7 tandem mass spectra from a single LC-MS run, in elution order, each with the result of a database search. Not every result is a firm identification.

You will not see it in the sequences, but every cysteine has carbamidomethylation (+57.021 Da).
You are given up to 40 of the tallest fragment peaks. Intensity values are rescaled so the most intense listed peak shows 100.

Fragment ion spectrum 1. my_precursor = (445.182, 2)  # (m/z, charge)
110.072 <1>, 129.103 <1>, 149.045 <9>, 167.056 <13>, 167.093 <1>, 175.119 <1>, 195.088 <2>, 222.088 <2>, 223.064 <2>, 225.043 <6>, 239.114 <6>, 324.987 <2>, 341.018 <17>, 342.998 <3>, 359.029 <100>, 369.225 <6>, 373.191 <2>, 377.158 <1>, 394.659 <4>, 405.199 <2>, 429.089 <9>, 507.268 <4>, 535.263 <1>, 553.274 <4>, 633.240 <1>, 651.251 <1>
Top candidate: no peptide assigned

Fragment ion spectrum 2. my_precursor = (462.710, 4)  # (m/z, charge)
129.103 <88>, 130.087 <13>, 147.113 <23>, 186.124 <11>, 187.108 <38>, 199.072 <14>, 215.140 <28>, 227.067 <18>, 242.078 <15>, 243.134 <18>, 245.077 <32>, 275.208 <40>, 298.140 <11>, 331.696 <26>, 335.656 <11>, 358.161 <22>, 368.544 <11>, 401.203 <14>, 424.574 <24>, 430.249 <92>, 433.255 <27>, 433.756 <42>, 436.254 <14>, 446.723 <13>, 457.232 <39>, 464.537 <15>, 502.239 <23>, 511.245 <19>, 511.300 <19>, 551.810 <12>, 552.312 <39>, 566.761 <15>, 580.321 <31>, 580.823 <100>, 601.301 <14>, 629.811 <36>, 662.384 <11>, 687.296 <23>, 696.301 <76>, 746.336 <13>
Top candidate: IEDVGS[Dehydrated]DEEDDSGKDKK
Est. probability: 0.35
Alternatives: IEDVGSDEE[Dehydrated]DDSGKDKK (0.20); IEDVGSDE[Dehydrated]EDDSGKDKK (0.20)
Same sequence; the site is what is uncertain.
Matched peaks for the first candidate: y1-H2O+ at 129.103, y13++ at 696.301, y2+ at 275.208, b4+ at 457.232, y3-NH3++ at 187.108, a2+ at 215.140, y6++ at 331.696, y13-H2O++ at 687.296, y1+ at 147.113, y9-H2O++ at 502.239, b3+ at 358.161, y9++ at 511.245, b2+ at 243.134, internal GS[Dehydrated]D at 242.078, y13+++ at 464.537, y10-H2O++ at 566.761, y1-NH3+ at 130.087, y8++ at 446.723, y6+ at 662.384

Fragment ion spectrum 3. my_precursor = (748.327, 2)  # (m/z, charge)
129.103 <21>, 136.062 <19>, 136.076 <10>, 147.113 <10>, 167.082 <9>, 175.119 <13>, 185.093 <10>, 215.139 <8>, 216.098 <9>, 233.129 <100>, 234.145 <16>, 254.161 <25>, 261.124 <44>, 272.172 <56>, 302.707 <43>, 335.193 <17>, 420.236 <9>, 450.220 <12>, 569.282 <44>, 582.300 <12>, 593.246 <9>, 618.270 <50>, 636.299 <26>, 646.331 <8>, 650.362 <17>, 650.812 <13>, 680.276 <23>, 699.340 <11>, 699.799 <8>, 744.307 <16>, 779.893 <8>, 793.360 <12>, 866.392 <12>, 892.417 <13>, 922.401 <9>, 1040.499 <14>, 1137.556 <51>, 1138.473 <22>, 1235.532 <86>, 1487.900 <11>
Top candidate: PYPSEELSGPS[Phospho]PR
Est. probability: 0.99
Alternatives: n/a
Matched peaks: a2+ at 233.129, y11+ at 1235.532, y2+ at 272.172, y11-H3PO4+ at 1137.556, y11++ at 618.270, y11-H3PO4++ at 569.282, b2+ at 261.124, y2-H2O+ at 254.161, y6+ at 680.276, y10+ at 1138.473, y10-H3PO4+ at 1040.499, y1+ at 175.119, y12-H3PO4++ at 650.812, y6-H3PO4+ at 582.300, y7+ at 793.360, precursor-H3PO4++ at 699.340, imm Y at 136.076, internal PS at 185.093, internal PS-H2O at 167.082, y5+ at 593.246, y8+ at 922.401, y12++ at 699.799

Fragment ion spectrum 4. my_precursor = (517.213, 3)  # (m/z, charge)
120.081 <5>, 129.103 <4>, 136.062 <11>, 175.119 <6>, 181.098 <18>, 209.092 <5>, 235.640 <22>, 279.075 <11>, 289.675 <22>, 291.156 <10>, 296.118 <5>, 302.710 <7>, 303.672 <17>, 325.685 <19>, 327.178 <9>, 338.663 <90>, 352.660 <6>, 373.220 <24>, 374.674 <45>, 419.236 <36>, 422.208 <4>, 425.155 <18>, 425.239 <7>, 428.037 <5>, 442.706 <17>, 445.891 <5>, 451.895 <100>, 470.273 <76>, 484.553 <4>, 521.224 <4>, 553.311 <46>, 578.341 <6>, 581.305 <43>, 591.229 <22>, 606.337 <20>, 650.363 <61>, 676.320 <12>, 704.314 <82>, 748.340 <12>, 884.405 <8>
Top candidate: S[Phospho]RTPS[Phospho]LPT[Phospho]PPTR
Est. probability: 0.55
Alternatives: SRT[Phospho]PS[Phospho]LPT[Phospho]PPTR (0.40)
Same sequence; the site is what is uncertain.
Matched peaks for the first candidate: b6-H3PO4+ at 704.314, y4+ at 470.273, y6-H3PO4+ at 650.363, y5-H3PO4+ at 553.311, y6++ at 374.674, y3+ at 373.220, y4++ at 235.640, b5-H3PO4+ at 591.229, y6-H3PO4++ at 325.685, b3+ at 425.155, y6+ at 748.340, internal PT[Phospho] at 279.075, b3-H3PO4+ at 327.178, b6-H3PO4++ at 352.660, y1+ at 175.119, b5-H3PO4++ at 296.118, y7-H2O++ at 422.208, precursor-H3PO4+++ at 484.553

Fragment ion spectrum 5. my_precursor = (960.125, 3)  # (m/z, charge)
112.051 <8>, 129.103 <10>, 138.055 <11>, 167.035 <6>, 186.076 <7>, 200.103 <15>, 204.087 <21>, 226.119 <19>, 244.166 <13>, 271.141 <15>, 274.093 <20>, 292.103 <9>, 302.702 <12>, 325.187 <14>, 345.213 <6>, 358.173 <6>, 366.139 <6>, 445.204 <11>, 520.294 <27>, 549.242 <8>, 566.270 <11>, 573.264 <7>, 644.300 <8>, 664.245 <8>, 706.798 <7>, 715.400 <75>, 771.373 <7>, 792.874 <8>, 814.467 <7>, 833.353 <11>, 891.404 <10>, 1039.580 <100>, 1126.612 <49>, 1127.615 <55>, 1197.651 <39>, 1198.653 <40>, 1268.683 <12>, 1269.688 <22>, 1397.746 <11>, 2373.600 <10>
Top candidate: GASPNRSTS[Phospho]VSSQAAQ[Deamidated]AASPQVPATTTPK
Est. probability: 0.40
Alternatives: GASPNRSTS[Phospho]VSSQ[Deamidated]AAQAASPQVPATTTPK (0.25); GASPNRSTS[Phospho]VSSQAAQAASPQVPATTTPK with an M+1 precursor (0.10); GASPNRSTSVS[Phospho]SQAAQAASPQVPATTTPK with an M+1 precursor (0.05)
Matched peaks for the first candidate: y10+ at 1039.580, y7+ at 715.400, y11+ iso1 at 1127.615, y11+ at 1126.612, y12+ iso1 at 1198.653, y12+ at 1197.651, y10++ at 520.294, internal PQ at 226.119, internal QAA at 271.141, internal QA at 200.103, internal PQV at 325.187, y2+ at 244.166, y13+ at 1268.683, b6-NH3+ at 566.270, y1-H2O+ at 129.103, y8+ at 814.467, b8+ at 771.373, internal SQAA at 358.173, y3+ at 345.213

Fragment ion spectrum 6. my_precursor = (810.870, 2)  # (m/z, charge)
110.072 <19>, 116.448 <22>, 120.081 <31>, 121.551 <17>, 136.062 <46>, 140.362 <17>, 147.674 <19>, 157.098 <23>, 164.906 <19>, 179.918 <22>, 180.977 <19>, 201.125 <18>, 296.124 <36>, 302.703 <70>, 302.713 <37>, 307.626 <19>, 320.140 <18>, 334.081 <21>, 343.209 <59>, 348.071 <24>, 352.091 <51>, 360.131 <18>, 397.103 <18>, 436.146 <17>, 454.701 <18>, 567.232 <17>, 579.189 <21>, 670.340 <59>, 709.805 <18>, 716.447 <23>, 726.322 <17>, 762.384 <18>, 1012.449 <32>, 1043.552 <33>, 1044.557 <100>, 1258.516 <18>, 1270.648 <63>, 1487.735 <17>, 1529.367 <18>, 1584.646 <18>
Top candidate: PSS[Phospho]PEPDDLFLPAR
Est. probability: 0.35
Alternatives: PS[Phospho]SPEPDDLFLPAR (0.10)
Same sequence; the site is what is uncertain.
Matched peaks for the first candidate: y3+ at 343.209, b3+ at 352.091, y9+ at 1043.552, imm F at 120.081, a2+ at 157.098, y6+ at 716.447, b3-H2O+ at 334.081

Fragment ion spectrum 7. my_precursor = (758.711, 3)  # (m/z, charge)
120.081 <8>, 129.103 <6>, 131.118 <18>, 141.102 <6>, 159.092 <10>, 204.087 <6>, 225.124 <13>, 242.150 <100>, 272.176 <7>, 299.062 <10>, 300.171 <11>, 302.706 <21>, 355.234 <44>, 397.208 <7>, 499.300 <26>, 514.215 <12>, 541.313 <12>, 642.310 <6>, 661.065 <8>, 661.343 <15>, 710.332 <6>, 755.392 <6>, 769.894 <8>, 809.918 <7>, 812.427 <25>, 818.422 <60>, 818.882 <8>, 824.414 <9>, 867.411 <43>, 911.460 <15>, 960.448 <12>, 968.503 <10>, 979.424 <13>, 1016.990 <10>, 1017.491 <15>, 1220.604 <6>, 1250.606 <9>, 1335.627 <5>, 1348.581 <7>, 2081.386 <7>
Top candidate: LQLWPSDVDKLS[Phospho]PTDNLPR
Est. probability: 0.99
Alternatives: n/a
Matched peaks: b2+ at 242.150, y15-H3PO4++ at 818.422, b3+ at 355.234, y15++ at 867.411, y4+ at 499.300, y7+ at 812.427, y16-H3PO4++ at 911.460, y17++ iso1 at 1017.491, y8+ at 979.424, b2-NH3+ at 225.124, y16++ at 960.448, internal PSDVD at 514.215, b4+ at 541.313, internal LW at 300.171, imm W at 159.092, y17++ at 1016.990, y14++ at 818.882, y14-H3PO4++ at 769.894, internal LW-CO at 272.176, y10+ at 1220.604, internal PSDVDK at 642.310, y11+ at 1335.627

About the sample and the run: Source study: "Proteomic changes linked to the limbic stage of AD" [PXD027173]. Origin (species): Homo sapiens. Recorded for this sample: material: brain tissue, hippocampal formation; clinical group: Alzheimer's disease (Braak stage III-IV); extract: Fe(III)-IMAC phosphopeptide enrichment. The peptides come from proteins digested with trypsin. Mass spectrometer Q Exactive HF, fragmentation HCD.